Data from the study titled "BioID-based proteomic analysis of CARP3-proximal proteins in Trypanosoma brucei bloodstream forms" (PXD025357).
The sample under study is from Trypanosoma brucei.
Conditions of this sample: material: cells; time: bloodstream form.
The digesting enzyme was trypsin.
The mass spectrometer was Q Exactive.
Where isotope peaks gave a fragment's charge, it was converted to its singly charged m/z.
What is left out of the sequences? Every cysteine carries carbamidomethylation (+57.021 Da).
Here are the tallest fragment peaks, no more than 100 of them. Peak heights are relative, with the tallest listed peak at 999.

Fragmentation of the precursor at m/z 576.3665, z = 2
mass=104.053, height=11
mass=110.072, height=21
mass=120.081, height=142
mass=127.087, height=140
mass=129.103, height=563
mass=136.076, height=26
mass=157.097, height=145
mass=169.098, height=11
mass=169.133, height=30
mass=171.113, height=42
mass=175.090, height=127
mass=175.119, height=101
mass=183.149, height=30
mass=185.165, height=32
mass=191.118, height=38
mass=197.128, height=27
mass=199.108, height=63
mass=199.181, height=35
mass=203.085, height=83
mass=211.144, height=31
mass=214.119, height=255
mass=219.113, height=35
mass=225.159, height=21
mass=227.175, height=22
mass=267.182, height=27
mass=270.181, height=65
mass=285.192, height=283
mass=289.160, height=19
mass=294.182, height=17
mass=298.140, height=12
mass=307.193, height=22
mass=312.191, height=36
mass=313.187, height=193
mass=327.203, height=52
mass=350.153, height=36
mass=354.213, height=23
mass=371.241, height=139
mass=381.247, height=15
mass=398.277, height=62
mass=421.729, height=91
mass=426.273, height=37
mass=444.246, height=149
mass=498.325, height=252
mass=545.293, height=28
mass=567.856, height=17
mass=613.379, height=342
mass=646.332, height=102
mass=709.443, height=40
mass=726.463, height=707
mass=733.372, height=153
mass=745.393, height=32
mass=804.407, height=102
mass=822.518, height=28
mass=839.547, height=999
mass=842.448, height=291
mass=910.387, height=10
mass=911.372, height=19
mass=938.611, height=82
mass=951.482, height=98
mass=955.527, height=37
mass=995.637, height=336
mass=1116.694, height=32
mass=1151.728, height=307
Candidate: GVGVIINKPVR
Conf.: 99%
Modifications: none | Elemental formula: C52H94N16O13 | Theoretical neutral mass: 1150.7186 Da | Explained intensity: 70% | Cleavages seen: 7 of 10 | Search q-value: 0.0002 | Measured neutral mass: 1150.718 Da
Matched peaks:
mz,ion
175.12,y1
371.24,y3
613.38,y5
307.19,y5++
726.46,y6
839.55,y7
938.61,y8
995.64,y9
498.33,y9++
157.10,b2
214.12,b3
313.19,b4
426.27,b5
354.21,y3-NH3
709.44,y6-NH3
822.52,y7-NH3
129.10,a2
285.19,a4
398.28,a5
567.86,prec-NH3++
1151.73,prec
169.13,internal PV-CO
197.13,internal PV
199.18,internal II-CO
227.18,internal II
270.18,internal GVI